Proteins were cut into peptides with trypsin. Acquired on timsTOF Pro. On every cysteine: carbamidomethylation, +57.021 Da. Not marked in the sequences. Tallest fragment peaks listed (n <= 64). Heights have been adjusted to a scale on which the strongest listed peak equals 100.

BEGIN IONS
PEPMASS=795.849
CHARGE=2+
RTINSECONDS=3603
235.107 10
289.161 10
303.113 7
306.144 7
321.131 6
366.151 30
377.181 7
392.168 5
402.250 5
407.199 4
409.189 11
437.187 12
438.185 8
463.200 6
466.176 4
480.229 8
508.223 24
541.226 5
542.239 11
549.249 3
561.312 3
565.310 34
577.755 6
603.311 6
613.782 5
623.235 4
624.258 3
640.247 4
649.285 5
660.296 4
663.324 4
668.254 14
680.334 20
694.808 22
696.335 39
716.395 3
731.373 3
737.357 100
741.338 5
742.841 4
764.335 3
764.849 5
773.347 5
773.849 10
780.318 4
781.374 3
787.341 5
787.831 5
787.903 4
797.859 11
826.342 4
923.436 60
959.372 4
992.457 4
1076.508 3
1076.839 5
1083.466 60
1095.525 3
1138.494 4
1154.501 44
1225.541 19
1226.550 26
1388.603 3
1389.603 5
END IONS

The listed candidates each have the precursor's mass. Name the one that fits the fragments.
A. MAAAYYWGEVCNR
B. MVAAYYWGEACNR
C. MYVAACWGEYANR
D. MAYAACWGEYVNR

D fits best. Tally of matched b and y ions: 6 for A, 2 for B, 1 for C and 15 for D.

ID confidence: 99%
Peak assignments: internal AY at 235.107, y2 at 289.161, internal AAC at 303.113, internal AYA at 306.144, b3 at 366.151, internal YVN at 377.181, a4 at 409.189, b4 at 437.187, internal YAAC at 466.176, a5 at 480.229, b5 at 508.223, y8++ at 542.239, y9++ at 577.755, b6 at 668.254, y5 at 680.334, y11++ at 694.808, y6 at 737.357, y7 at 923.436, y8 at 1083.466, y9 at 1154.501, y10 at 1225.541, y10 isotope at 1226.550, y11 at 1388.603, y11 isotope at 1389.603